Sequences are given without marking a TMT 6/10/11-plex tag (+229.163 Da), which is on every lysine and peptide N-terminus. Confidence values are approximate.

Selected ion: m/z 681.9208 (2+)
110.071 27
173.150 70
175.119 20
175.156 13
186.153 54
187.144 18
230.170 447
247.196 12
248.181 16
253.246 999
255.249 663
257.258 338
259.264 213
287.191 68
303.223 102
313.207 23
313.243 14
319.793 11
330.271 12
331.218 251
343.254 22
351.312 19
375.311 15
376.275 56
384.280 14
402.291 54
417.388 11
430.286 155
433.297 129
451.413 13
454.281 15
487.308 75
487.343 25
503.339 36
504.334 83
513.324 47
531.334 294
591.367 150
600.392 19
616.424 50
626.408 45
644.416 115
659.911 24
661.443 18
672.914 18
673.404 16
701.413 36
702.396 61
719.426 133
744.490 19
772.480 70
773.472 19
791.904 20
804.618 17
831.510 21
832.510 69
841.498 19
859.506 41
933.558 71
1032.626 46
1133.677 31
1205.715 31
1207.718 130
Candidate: TVTIQSAGK (99%)
PTMs: only the fixed ones; Calculated monoisotopic mass: 1361.8284 Da; Intensity explained: 47%; Protein: 60S ribosomal protein L28-2 (KIW84_058102, A0A9D5ANL3); Species: Pisum sativum; Precursor neutral mass: 1361.827 Da; Residues whose order the peaks leave open: none
Interpreted peaks: {"cleaved tag": 230.17, "a1+": 303.22, "b1+": 331.22, "y1+": 376.28, "a2+": 402.29, "b2+": 430.29, "y2+": 433.30, "y3-NH3+": 487.31, "a3+": 503.34, "y3+": 504.33, "b3-H2O+": 513.32, "b3+": 531.33, "y4+": 591.37, "a4+": 616.42, "b4-H2O+": 626.41, "b4+": 644.42, "prec-H2O++": 672.91, "prec-NH3++": 673.40, "y5-H2O+": 701.41, "y5-NH3+": 702.40, "y5+": 719.43, "b5+": 772.48, "a6+": 831.51, "y6+": 832.51, "b6-H2O+": 841.50, "b6+": 859.51, "y7+": 933.56, "y8+": 1032.63}

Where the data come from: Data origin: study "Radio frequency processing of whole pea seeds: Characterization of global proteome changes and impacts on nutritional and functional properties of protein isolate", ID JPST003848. Organism: Lathyrus oleraceus subsp. oleraceus. The sample: material: seed protein isolate. Proteolytic enzyme: trypsin. Instrument: Q Exactive.